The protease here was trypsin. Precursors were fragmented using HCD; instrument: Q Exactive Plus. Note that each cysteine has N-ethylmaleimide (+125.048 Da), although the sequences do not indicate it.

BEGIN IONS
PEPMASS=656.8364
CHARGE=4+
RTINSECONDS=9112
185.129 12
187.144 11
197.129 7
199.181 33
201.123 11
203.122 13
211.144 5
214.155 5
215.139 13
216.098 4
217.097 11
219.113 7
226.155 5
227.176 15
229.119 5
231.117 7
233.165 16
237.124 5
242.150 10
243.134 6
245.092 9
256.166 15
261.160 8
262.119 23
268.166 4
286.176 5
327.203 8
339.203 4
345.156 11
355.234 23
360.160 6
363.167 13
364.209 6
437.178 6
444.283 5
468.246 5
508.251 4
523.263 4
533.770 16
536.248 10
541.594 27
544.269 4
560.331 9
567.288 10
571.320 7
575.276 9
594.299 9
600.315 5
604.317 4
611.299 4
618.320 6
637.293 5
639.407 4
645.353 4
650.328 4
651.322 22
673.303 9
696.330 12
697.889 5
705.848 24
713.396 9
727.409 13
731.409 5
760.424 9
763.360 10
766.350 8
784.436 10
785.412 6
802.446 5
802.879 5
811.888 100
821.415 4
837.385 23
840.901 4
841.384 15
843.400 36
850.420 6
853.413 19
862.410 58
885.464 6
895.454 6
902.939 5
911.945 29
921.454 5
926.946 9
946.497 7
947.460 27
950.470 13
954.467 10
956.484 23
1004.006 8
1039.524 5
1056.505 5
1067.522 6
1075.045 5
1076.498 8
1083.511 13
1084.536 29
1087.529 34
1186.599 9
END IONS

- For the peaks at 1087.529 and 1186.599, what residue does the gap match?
  The spacing of 99.070 matches valine (V), whose residue mass is 99.068.

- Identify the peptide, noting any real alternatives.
  FNTIAALAVTPDSHVHIADQANYR (99%)

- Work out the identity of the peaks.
  - int(IA), 185.129
- int(TI-CO), 187.144
- int(TI-H2O), 197.129
- int(VT), 201.123
- int(TI), 215.139
- int(NT), 216.098
- b2-NH3, 245.092
- int(IAA), 256.166
- b2, 262.119
- int(TIA-H2O), 268.166
- int(TIA), 286.176
- int(AALA), 327.203
- b3-H2O, 345.156
- int(ALAV), 355.234
- b3, 363.167
- int(PDSH), 437.178
- y4, 523.263
- int(PDSHV), 536.248
- y14+++, 541.594
- y9++, 544.269
- y15+++, 575.276
- b6-H2O, 600.315
- b6, 618.320
- y5, 651.322
- int(PDSHVH), 673.303
- y12++, 705.848
- b7-H2O, 713.396
- b7, 731.409
- y13++, 763.360
- y6, 766.350
- b8-H2O, 784.436
- b8-NH3, 785.412
- b8, 802.446
- y14-H2O++, 802.879
- y14++, 811.888
- y7, 837.385
- y15-H2O++, 853.413
- y15++, 862.410
- b17-H2O++, 885.464
- y16-H2O++, 902.939
- y16++, 911.945
- y17++, 947.460
- y8, 950.470
- y18++, 1004.006
- y19++, 1039.524
- y20++, 1075.045
- y9, 1087.529
- y10, 1186.599

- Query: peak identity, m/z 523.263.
  That peak, m/z 523.263, is y4: the last 4 residues (ANYR), charge 1+.

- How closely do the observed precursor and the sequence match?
  The m/z calculates to 656.8359, so the error is +0.8 ppm.

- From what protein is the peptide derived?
  Teneurin-m (Ten-m, O61307), residues 1472 to 1495.